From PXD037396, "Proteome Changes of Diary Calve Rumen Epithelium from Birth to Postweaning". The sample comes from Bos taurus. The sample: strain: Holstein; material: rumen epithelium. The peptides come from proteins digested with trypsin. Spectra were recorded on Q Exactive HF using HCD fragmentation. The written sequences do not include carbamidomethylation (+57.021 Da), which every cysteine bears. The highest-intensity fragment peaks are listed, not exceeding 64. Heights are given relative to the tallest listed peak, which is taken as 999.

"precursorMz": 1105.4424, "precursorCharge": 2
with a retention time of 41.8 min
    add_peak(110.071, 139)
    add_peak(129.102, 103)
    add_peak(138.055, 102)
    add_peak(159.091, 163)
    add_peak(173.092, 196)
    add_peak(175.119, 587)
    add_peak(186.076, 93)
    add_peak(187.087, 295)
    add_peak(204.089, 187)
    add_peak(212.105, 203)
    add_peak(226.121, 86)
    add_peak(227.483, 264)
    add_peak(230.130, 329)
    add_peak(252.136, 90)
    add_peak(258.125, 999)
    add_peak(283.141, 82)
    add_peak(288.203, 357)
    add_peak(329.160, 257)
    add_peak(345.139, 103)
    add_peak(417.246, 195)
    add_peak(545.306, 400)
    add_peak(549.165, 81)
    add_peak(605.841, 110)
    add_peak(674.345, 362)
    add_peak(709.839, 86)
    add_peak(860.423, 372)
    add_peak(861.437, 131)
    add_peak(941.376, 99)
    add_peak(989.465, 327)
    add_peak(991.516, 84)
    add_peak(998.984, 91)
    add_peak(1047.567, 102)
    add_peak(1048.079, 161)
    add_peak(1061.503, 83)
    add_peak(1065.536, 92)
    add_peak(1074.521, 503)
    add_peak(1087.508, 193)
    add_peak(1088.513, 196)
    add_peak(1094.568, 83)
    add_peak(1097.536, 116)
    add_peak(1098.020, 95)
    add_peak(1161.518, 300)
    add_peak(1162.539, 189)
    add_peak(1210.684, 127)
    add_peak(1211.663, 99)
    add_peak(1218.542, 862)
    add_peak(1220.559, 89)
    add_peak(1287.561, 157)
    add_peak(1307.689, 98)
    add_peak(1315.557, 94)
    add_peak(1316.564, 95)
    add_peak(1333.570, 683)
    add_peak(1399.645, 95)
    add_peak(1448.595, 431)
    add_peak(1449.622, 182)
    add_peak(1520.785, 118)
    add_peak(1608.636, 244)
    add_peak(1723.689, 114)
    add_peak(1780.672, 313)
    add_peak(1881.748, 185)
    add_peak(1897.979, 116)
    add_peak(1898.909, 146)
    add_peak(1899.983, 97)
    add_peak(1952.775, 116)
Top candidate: AWATGDCDN[Deamidated]GGDEWEQEIR - 99%
Modified residues: deamidation on N9; Formula: C91H128N26O37S; Calculated mass: 2208.8654 Da; Precursor error: +2.2 ppm; Share of listed intensity explained: 58%; Protein: Serine/threonine-protein phosphatase CPPED1 (CPPED1, Q58DC0); Species: Bos taurus; Observed mass: 2208.870 Da; Residues whose order the peaks leave open: A1-W2, G5-D6, G11-D12
Explained peaks: 159.091: W immonium, 173.092: internal AT, 175.119: y1+, 230.130: a2+, 258.125: b2+, 288.203: y2+, 329.160: b3+, 345.139: internal ATGD, 417.246: y3+, 545.306: y4+, 674.345: y5+, 860.423: y6+, 941.376: y16++, 989.465: y7+, 1161.518: y9+, 1218.542: y10+, 1315.557: y11-H2O+, 1316.564: y11-H2O+ 13C, 1333.570: y11+, 1448.595: y12+, 1608.636: y13+, 1780.672: y15+, 1952.775: y17+